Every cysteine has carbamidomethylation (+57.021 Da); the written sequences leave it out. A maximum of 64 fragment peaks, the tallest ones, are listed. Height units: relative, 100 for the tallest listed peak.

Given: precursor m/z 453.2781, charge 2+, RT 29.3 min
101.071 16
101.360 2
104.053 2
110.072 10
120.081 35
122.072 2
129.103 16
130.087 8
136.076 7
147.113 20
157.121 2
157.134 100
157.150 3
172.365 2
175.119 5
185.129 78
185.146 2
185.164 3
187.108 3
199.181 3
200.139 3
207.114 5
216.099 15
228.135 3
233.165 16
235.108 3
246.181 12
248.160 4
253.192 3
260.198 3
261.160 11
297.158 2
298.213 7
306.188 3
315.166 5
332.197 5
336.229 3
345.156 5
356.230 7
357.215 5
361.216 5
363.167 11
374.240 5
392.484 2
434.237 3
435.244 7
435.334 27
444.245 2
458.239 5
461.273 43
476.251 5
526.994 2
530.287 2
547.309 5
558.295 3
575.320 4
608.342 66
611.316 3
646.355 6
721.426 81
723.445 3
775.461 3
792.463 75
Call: IALFSQVK
Estimated confidence: 0.99
Competing matches: n/a
Modified residues: none; Monoisotopic mass: 904.5382 Da; Precursor mass error: +3.8 ppm; Share of listed intensity explained: 83%; Bonds covered: 7 of 7; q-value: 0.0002; Neutral mass: 904.542 Da; Order not shown by the fragments: none
Ions assigned:
a2 157.134
y6 721.426
b2 185.129
y7 792.463
y5 608.342
y4 461.273
immonium F 120.081
y1 147.113
y1-H2O 129.103
internal-LF-CO 233.165
immonium Q 101.071
internal-SQ 216.099
y2 246.181
internal-FSQ 363.167
internal-LF 261.160
y1-NH3 130.087
y3-H2O 356.230
b3 298.213
y3 374.240
internal-ALF 332.197
internal-SQV 315.166
internal-FS-CO 207.114
internal-FSQ-H2O 345.156
y3-NH3 357.215
internal-LFSQ 476.251
y6^2 361.216
internal-FS 235.108
internal-QV 228.135
internal-QV-CO 200.139
internal-SQV-H2O 297.158
y4-NH3 444.245

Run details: Sample conditions: organism: Plasmodium falciparum; strain: NF54; extract: streptavidin pull-down of biotinylated proteins; method: nanoLC-MS/MS Orbitrap Exploris 480 DDA positive mode. Protein digestion was performed with trypsin. The data were collected using HCD fragmentation.